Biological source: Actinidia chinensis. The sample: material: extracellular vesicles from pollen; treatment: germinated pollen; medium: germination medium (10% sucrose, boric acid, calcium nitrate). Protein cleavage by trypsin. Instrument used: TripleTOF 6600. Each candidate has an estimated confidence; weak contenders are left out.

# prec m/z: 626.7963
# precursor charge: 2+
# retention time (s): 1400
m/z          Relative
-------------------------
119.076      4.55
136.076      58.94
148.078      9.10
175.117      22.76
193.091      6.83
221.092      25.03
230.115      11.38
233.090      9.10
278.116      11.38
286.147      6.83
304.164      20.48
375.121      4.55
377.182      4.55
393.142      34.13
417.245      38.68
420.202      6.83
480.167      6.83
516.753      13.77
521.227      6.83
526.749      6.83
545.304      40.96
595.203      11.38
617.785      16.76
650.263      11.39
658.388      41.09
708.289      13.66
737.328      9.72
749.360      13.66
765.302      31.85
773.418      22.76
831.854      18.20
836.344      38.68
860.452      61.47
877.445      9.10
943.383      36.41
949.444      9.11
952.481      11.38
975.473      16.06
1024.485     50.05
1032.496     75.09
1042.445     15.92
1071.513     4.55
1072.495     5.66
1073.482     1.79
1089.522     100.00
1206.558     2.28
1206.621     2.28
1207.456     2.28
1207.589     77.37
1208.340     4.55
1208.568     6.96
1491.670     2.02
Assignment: YGGDSDLQIER
Conf.: high
Other candidates: nothing close
Modified residues: none
Molecular formula: C52H81N15O21
Theoretical neutral mass: 1251.5731 Da
Error: +3.9 ppm
Explained intensity: 65%
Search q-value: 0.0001
Measured neutral mass: 1251.578 Da
Order not shown by the fragments: none
Ion assignments: {"y1": 175.117, "y2": 304.164, "y3": 417.245, "y4": 545.304, "y5": 658.388, "y6": 773.418, "y7": 860.452, "y8": 975.473, "y9": 1032.496, "y9^2": 516.753, "y10": 1089.522, "b2": 221.092, "b3": 278.116, "b4": 393.142, "b5": 480.167, "b6": 595.203, "b7": 708.289, "b8": 836.344, "b9": 949.444, "y2-H2O": 286.147, "y10-H2O": 1071.513, "y10-NH3": 1072.495, "p-H2O^2": 617.785, "imm. Y": 136.076}